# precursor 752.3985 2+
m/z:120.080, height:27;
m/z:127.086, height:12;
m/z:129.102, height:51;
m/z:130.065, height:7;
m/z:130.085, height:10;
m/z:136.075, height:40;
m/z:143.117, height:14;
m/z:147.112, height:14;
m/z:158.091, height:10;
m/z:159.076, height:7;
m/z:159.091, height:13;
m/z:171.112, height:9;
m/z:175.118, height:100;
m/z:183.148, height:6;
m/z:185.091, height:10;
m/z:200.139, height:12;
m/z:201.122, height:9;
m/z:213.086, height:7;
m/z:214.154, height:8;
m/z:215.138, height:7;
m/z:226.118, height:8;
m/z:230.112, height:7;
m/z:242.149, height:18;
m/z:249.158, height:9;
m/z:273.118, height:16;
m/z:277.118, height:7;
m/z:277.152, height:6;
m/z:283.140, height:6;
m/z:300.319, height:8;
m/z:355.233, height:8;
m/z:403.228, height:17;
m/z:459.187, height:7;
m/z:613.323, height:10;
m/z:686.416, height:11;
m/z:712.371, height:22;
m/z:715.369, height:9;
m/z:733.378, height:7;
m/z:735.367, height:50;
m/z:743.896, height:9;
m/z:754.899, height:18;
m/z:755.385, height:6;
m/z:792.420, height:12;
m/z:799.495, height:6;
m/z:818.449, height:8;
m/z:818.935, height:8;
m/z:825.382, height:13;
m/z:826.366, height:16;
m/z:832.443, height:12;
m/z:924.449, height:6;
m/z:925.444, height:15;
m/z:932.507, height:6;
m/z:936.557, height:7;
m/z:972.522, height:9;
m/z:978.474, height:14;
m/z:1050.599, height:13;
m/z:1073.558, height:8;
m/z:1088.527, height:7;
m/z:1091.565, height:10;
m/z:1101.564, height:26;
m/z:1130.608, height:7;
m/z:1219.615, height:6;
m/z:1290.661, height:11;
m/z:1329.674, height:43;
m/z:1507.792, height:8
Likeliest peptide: (cam)-RAQLGEIFELDR (likely)
Matched peaks: 175.118: y1, 1329.674: b11, 120.080: immonium F, 1101.564: b9, 712.371: b6, 403.228: y3, 273.118: y2-NH3, 792.420: y6, 1290.661: y11, 1091.565: y9, 158.091: y1-NH3, 972.522: b8, 1073.558: y9-H2O

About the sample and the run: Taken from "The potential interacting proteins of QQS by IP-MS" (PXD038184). The biological source of the sample is Arabidopsis thaliana. Experimental condition: material: anthers; time: flower stage 12-15; extract: immunoprecipitate. Protease: trypsin. Instrument used: LTQ. Fragmentation used: HCD.